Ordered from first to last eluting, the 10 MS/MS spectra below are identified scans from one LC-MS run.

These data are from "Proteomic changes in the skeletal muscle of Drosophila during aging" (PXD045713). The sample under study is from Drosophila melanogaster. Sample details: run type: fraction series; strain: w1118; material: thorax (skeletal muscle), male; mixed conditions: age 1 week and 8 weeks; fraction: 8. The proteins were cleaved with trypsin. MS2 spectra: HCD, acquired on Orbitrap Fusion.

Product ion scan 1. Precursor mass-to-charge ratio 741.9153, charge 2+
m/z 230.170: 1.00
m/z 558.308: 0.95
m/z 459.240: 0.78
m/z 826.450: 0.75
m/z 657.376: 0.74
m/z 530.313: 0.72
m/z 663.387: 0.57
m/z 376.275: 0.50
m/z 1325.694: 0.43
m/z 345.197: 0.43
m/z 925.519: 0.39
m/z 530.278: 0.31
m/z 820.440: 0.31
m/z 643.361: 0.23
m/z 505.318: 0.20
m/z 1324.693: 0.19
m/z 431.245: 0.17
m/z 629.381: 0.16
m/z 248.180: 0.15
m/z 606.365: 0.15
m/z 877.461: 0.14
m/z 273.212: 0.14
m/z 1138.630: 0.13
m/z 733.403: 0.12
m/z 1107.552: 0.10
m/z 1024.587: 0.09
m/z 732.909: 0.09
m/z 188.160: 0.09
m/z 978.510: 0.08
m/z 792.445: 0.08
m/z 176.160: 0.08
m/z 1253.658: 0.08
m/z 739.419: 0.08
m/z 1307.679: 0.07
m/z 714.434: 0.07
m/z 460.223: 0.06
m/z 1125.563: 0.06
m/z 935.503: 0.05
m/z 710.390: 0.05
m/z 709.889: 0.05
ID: (tmt)-DNVVYGTEK(tmt), almost certain
PTMs: a TMT 6/10/11-plex tag on the N-terminus and a TMT 6/10/11-plex tag on K9
Formula: C60[13C]8H109N13[15N]2O21
Intensity explained: 80%
Bond coverage: 8 of 8
Protein's organism: Drosophila melanogaster
Fragment ions: 230.17 tag ion; 558.31 b3; 459.24 b2; 826.45 y5; 657.38 b4; 530.31 a3; 663.39 y4; 376.28 y1; 345.20 b1; 925.52 y6; 820.44 b5; 505.32 y2; 431.25 a2; 629.38 a4; 606.37 y3; 877.46 b6; 1138.63 y8; 733.40 p-NH3²⁺; 1107.55 b8; 1024.59 y7; 732.91 p-H2O²⁺; 978.51 b7; 792.45 a5

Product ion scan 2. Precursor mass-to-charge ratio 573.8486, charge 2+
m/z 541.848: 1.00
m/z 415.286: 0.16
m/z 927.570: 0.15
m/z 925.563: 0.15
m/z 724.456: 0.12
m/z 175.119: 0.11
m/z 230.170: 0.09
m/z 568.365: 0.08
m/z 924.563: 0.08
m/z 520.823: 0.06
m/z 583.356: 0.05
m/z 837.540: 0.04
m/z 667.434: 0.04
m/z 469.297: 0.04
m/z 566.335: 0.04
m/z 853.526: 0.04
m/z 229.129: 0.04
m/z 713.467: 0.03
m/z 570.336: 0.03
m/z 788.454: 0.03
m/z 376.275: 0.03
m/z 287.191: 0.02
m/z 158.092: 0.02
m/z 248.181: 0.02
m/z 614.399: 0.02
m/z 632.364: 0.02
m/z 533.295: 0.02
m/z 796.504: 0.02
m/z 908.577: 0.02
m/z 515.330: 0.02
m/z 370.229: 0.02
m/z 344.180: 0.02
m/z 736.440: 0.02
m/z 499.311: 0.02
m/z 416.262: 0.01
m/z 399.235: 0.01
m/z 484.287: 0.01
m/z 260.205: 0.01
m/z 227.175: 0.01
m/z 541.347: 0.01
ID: (tmt)-GM(ox)VVVGLAR, highly likely
PTMs: a TMT 6/10/11-plex tag on the N-terminus and oxidation on M2
Formula: C47[13C]4H92N13[15N]O13S
Intensity explained: 67%
Bond coverage: 7 of 8
Fragment ions: 541.85 p-CH4SO²⁺; 724.46 b6-CH4SO; 175.12 y1; 230.17 tag ion; 568.37 b4-CH4SO; 837.54 b7-CH4SO; 667.43 b5-CH4SO; 469.30 b3-CH4SO; 229.13 y2-NH3; 713.47 y7; 788.45 b6; 287.19 b1; 158.09 y1-NH3; 614.40 y6; 632.36 b4; 533.30 b3; 796.50 y8-CH4SO; 908.58 b8-CH4SO; 515.33 y5; 370.23 b2-CH4SO; 416.26 y4; 399.24 y4-NH3

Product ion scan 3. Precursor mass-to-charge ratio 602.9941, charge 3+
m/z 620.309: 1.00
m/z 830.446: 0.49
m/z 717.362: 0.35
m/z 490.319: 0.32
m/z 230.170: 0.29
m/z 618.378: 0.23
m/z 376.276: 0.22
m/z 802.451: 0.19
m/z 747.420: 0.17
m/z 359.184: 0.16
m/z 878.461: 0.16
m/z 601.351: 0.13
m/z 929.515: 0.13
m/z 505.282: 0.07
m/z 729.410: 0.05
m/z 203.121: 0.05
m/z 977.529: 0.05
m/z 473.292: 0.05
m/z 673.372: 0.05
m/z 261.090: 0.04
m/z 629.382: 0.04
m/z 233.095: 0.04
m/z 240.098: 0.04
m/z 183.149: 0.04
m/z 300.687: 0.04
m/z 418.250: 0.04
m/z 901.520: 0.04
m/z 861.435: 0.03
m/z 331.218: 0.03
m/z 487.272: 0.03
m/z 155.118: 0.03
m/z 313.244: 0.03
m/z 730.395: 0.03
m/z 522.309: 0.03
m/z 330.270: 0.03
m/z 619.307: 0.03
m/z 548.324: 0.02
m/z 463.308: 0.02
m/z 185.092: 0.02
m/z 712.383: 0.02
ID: (tmt)-TSSDPIVMEQNK(tmt), almost certain
PTMs: a TMT 6/10/11-plex tag on the N-terminus and a TMT 6/10/11-plex tag on K12
Formula: C71[13C]8H133N17[15N]2O26S
Intensity explained: 87%
Bond coverage: 11 of 11
Protein's organism: Drosophila melanogaster
Fragment ions: 620.31 b4; 830.45 b6; 717.36 b5; 490.32 y2; 230.17 tag ion; 618.38 y3; 376.28 y1; 802.45 a6; 747.42 y4; 878.46 y5; 601.35 y3-NH3; 929.52 b7; 505.28 b3; 729.41 y4-H2O; 977.53 y6; 473.29 y2-NH3; 261.09 int(ME); 233.10 int(ME-CO); 418.25 b2; 901.52 a7; 861.44 y5-NH3; 331.22 b1; 487.27 b3-H2O; 730.40 y4-NH3

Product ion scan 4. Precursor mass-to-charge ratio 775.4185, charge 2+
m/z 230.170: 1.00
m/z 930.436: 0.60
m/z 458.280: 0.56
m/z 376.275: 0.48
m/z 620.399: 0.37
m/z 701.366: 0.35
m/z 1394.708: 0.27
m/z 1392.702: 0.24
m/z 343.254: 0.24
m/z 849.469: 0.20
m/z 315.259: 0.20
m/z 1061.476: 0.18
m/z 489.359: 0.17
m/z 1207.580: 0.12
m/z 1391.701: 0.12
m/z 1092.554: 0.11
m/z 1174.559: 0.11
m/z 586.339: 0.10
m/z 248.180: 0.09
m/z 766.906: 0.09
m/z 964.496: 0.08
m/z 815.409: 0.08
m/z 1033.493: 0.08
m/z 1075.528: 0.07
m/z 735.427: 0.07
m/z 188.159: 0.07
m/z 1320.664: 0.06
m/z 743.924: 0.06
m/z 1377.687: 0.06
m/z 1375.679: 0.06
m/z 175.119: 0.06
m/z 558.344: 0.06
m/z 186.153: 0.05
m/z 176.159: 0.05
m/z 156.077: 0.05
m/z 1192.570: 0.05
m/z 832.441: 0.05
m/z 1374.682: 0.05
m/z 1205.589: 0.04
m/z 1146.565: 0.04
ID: (tmt)-LDQDNDMLK(tmt), almost certain
PTMs: a TMT 6/10/11-plex tag on the N-terminus and a TMT 6/10/11-plex tag on K9
Formula: C60[13C]8H114N14[15N]2O22S
Intensity explained: 79%
Bond coverage: 8 of 8
Protein's organism: Drosophila melanogaster
Fragment ions: 230.17 tag ion; 930.44 b6; 458.28 b2; 376.28 y1; 620.40 y3; 701.37 b4; 343.25 b1; 849.47 y5; 315.26 a1; 1061.48 b7; 489.36 y2; 1207.58 y8; 1092.55 y7; 1174.56 b8; 586.34 b3; 766.91 p-NH3²⁺; 964.50 y6; 815.41 b5; 1075.53 y7-NH3; 735.43 y4; 558.34 a3; 832.44 y5-NH3; 1146.57 a8

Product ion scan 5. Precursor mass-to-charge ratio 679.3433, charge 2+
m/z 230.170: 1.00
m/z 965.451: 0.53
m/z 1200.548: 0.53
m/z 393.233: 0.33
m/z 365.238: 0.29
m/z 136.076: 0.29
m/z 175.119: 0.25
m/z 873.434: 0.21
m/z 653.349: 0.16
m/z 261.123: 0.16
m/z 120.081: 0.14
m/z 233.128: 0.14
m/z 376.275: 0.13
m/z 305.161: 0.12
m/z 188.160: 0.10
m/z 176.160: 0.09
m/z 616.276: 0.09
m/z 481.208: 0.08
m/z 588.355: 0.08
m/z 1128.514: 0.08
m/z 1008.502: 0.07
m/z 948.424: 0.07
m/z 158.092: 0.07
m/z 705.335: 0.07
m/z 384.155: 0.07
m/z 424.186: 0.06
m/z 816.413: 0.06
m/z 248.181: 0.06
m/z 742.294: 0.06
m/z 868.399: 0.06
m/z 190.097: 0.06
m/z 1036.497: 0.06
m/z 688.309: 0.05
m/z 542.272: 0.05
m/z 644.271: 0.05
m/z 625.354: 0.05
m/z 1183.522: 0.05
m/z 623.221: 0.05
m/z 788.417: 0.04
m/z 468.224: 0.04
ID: (tmt)-YPYYGYFR, almost certain
PTMs: a TMT 6/10/11-plex tag on the N-terminus
Formula: C66[13C]4H89N12[15N]O15
Intensity explained: 77%
Bond coverage: 7 of 7
Fragment ions: 230.17 tag ion; 965.45 y7; 393.23 b1; 365.24 a1; 136.08 immonium Y; 175.12 y1; 873.43 b5; 653.35 b3; 261.12 int(PY); 120.08 immonium F; 233.13 int(PY-CO); 305.16 y2-NH3; 481.21 int(PYYG); 1008.50 a6; 948.42 y7-NH3; 158.09 y1-NH3; 705.34 y5; 384.16 int(YYG); 424.19 int(PYY); 816.41 b4; 868.40 y6; 1036.50 b6; 688.31 y5-NH3; 542.27 y4; 644.27 int(PYYGY); 625.35 a3; 788.42 a4; 468.22 y3-NH3

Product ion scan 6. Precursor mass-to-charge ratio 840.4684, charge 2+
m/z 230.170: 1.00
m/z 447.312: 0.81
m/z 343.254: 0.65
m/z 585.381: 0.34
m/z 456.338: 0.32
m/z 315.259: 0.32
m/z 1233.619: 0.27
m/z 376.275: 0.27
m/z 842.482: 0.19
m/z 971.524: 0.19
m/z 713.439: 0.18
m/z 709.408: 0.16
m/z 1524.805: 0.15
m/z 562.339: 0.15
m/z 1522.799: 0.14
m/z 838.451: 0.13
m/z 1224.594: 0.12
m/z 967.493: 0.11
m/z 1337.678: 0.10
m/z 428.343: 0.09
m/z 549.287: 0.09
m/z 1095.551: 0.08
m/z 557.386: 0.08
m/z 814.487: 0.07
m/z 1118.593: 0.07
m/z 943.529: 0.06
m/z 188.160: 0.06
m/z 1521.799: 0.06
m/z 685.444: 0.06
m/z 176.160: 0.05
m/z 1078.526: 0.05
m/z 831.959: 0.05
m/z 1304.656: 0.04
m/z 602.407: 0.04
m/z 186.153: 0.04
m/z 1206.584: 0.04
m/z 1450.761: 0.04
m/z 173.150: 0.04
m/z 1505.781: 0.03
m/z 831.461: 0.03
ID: (tmt)-LIEQEEFDAK(tmt), almost certain
PTMs: a TMT 6/10/11-plex tag on the N-terminus and a TMT 6/10/11-plex tag on K10
Formula: C70[13C]8H124N14[15N]2O24
Intensity explained: 89%
Bond coverage: 9 of 9
Protein's organism: Drosophila melanogaster
Fragment ions: 230.17 tag ion; 447.31 y2; 343.25 b1; 585.38 b3; 456.34 b2; 315.26 a1; 1233.62 b8; 376.28 y1; 842.48 b5; 971.52 b6; 713.44 b4; 709.41 y4; 562.34 y3; 838.45 y5; 1224.59 y8; 967.49 y6; 1337.68 y9; 428.34 a2; 1095.55 y7; 557.39 a3; 814.49 a5; 1118.59 b7; 943.53 a6; 685.44 a4; 1078.53 y7-NH3; 831.96 p-NH3²⁺; 1304.66 b9; 1206.58 y8-H2O; 831.46 p-H2O²⁺

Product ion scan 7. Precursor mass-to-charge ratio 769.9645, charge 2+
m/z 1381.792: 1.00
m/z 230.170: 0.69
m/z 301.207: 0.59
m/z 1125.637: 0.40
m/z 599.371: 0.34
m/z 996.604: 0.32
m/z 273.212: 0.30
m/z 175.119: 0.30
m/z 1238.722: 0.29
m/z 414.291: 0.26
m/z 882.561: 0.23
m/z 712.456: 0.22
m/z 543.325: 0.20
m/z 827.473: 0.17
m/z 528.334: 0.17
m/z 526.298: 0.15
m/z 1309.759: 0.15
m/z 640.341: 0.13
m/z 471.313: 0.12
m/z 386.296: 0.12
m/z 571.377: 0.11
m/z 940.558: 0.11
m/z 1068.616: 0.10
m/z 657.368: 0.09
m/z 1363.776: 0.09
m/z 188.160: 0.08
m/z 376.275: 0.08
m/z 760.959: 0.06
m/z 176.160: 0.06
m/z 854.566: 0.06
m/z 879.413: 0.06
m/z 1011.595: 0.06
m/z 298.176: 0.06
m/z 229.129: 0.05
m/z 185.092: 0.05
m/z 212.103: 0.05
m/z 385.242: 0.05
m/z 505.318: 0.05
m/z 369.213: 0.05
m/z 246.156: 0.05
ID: (tmt)-ALGGALGINPSLAR, almost certain
PTMs: a TMT 6/10/11-plex tag on the N-terminus
Formula: C65[13C]4H120N19[15N]O19
Intensity explained: 78%
Bond coverage: 10 of 13
Fragment ions: 230.17 tag ion; 301.21 b1; 1125.64 y12; 599.37 b5; 996.60 b9; 273.21 a1; 175.12 y1; 1238.72 y13; 414.29 b2; 882.56 b8; 712.46 b6; 543.33 y5; 827.47 y8; 528.33 b4; 526.30 y5-NH3; 640.34 y6-NH3; 471.31 b3; 386.30 a2; 571.38 a5; 940.56 y9; 1068.62 y11; 657.37 y6; 760.96 p-H2O²⁺; 854.57 a8; 1011.60 y10; 298.18 int(PSL); 229.13 y2-NH3; 185.09 int(PS); 212.10 int(NP); 369.21 int(PSLA); 246.16 y2

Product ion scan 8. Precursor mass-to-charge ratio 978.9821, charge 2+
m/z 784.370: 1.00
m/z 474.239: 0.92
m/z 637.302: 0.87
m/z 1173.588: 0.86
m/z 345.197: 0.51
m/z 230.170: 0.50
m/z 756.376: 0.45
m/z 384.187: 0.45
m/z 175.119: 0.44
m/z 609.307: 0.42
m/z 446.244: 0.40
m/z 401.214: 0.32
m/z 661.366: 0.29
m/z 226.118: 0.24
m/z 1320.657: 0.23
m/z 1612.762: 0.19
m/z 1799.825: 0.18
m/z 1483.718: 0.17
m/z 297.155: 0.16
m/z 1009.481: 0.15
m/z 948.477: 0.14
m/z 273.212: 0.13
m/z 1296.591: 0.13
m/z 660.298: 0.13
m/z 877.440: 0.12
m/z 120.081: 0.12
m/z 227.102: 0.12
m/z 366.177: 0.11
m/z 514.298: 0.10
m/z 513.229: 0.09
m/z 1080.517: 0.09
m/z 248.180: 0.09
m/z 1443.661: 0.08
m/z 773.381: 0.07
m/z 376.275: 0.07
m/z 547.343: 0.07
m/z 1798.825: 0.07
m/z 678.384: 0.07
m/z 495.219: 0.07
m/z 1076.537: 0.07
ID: (tmt)-DEYFPQASEFLPER, almost certain
PTMs: a TMT 6/10/11-plex tag on the N-terminus
Formula: C87[13C]4H130N19[15N]O28
Intensity explained: 92%
Bond coverage: 11 of 13
Protein's organism: Drosophila melanogaster
Fragment ions: 784.37 b4; 474.24 b2; 637.30 b3; 1173.59 y10; 345.20 b1; 230.17 tag ion; 756.38 a4; 384.19 y3-NH3; 175.12 y1; 609.31 a3; 446.24 a2; 401.21 y3; 661.37 y5; 226.12 int(PQ); 1320.66 y11; 1612.76 y13; 1483.72 y12; 297.16 int(PQA); 1009.48 b6; 948.48 y8; 1296.59 b9; 660.30 int(PQASEF); 877.44 y7; 120.08 immonium F; 227.10 int(PE); 514.30 y4; 513.23 int(PQASE); 1080.52 b7; 1443.66 b10; 773.38 y6-NH3; 1076.54 y9

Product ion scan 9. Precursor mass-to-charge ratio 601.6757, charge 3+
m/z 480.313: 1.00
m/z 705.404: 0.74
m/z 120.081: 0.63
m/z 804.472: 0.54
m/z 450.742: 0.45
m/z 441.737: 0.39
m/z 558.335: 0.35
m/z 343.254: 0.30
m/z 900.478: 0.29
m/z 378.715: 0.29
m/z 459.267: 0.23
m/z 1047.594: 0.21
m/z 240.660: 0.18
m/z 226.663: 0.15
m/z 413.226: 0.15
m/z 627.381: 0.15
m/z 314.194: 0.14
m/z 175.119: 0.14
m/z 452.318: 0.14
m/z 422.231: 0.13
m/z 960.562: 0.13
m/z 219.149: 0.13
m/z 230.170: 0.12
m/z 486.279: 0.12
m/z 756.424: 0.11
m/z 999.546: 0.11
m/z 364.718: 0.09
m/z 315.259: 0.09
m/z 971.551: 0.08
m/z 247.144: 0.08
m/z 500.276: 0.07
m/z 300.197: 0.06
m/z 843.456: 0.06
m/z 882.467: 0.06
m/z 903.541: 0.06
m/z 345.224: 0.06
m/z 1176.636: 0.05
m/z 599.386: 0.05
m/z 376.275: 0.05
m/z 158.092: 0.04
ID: (tmt)-LHFESGVVFVNGLR, almost certain
PTMs: a TMT 6/10/11-plex tag on the N-terminus
Formula: C81[13C]4H132N21[15N]O21
Intensity explained: 94%
Bond coverage: 12 of 13
Fragment ions: 480.31 b2; 705.40 y6; 120.08 immonium F; 804.47 y7; 450.74 b6²⁺; 441.74 b6-H2O²⁺; 558.34 y5; 343.25 b1; 900.48 b6; 378.72 b4²⁺; 459.27 y4; 1047.59 y10; 240.66 b2²⁺; 413.23 b5-H2O²⁺; 627.38 b3; 314.19 b3²⁺; 175.12 y1; 452.32 a2; 422.23 b5²⁺; 960.56 y9; 219.15 int(VF-CO); 230.17 tag ion; 756.42 b4; 999.55 b7; 315.26 a1; 971.55 a7; 247.14 int(VF); 500.28 b7²⁺; 843.46 b5; 882.47 b6-H2O; 903.54 y8; 345.22 y3; 1176.64 y11; 599.39 a3; 158.09 y1-NH3

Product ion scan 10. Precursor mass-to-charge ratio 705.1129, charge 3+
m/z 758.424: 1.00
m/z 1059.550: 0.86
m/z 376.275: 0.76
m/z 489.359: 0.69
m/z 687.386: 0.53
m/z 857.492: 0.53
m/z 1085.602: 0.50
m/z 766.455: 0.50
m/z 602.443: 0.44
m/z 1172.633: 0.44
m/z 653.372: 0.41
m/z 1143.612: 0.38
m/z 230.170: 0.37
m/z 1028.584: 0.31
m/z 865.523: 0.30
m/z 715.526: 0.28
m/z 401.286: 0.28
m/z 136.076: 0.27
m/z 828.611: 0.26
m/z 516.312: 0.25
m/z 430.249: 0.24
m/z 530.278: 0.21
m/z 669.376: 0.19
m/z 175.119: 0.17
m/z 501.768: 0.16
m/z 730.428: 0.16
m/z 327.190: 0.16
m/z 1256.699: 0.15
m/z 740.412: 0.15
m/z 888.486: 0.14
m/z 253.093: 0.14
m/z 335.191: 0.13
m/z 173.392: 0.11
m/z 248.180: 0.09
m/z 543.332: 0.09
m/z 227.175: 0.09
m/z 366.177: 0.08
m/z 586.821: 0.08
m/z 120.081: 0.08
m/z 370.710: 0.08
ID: (tmt)-TVETVEGGGLIILLLK(tmt), almost certain
PTMs: a TMT 6/10/11-plex tag on the N-terminus and a TMT 6/10/11-plex tag on K16
Formula: C92[13C]8H175N19[15N]2O27
Intensity explained: 35%
Bond coverage: 8 of 15
Protein's organism: Drosophila melanogaster
Fragment ions: 1059.55 b9; 376.28 y1; 489.36 y2; 602.44 y3; 1172.63 b10; 230.17 tag ion; 715.53 y4; 828.61 y5; 888.49 b6
Probably mixed in: (tmt)-AEIGSAVLDYVLHDIIR, 3+, precursor 705.07. Ions: 175.12 y1; 401.29 y3; 430.25 b2; 516.31 y4; 543.33 b3; 653.37 y5; 687.39 b5; 758.42 b6; 766.46 y6; 857.49 b7; 865.52 y7; 1028.58 y8; 1085.60 b9; 1143.61 y9; 1256.70 y10